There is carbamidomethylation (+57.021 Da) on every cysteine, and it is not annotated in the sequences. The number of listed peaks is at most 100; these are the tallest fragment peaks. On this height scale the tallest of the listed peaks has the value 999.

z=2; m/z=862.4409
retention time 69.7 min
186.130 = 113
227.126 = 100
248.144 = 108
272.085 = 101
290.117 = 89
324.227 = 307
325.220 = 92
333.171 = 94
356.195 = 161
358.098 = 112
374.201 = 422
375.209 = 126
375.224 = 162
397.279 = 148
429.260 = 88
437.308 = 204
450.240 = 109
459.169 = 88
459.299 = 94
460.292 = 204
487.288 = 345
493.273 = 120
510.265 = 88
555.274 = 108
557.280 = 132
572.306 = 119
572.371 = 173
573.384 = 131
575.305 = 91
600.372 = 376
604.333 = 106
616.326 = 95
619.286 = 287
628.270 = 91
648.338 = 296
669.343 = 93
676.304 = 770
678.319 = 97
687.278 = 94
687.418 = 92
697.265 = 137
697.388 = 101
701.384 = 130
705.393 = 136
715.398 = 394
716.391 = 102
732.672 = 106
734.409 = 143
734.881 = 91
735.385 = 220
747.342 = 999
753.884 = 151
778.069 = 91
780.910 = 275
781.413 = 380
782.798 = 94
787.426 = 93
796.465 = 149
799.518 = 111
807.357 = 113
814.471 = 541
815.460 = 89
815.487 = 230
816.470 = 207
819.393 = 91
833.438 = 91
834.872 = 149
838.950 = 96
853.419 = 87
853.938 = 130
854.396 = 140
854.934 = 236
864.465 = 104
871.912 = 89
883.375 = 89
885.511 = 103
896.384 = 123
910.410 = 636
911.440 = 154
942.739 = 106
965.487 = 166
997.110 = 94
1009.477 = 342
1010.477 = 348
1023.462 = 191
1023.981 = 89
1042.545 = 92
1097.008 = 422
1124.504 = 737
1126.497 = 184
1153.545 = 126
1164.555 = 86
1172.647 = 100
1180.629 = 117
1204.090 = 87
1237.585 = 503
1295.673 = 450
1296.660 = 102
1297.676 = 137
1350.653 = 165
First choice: YPLLLDVYAGPCSQK 99%
PTMs: only the fixed ones
Molecular formula: C79H122N18O23S
Precursor error: +1.2 ppm
Intensity explained: 46%
Bonds covered: 9 of 14
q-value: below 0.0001
Source protein: Dipeptidyl peptidase 4 (DPP4, P27487)
Protein positions: 540-554
Protein's organism: Homo sapiens
Order not shown by the fragments: P2-L3, P11-K15
Peaks accounted for:
m/z 324.227: internal PLL
m/z 356.195: b3-H2O
m/z 374.201: b3
m/z 437.308: internal PLLL
m/z 487.288: b4
m/z 600.372: b5
m/z 619.286: y5
m/z 676.304: y6
m/z 697.388: b6-H2O
m/z 715.398: b6
m/z 747.342: y7
m/z 780.910: y14++
m/z 781.413: y14++ isotope
m/z 796.465: b7-H2O
m/z 814.471: b7
m/z 853.419: precursor-H2O++
m/z 853.938: precursor-NH3++
m/z 910.410: y8
m/z 1009.477: y9
m/z 1010.477: y9 isotope
m/z 1124.504: y10
m/z 1237.585: y11
m/z 1350.653: y12

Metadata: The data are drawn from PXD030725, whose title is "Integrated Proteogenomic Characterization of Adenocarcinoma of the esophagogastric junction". Sample origin: Homo sapiens. Proteomic and phosphoproteomic profiling of esophagogastric junction adenocarcinoma tumors and paired normal adjacent tissues from patients. The design supports tumor versus normal adjacent tissue comparisons and comparison of proteomic subtypes among tumors. Experimental condition: material: esophagogastric junction tissue. The digest was prepared with trypsin. Spectrometer: autoflex.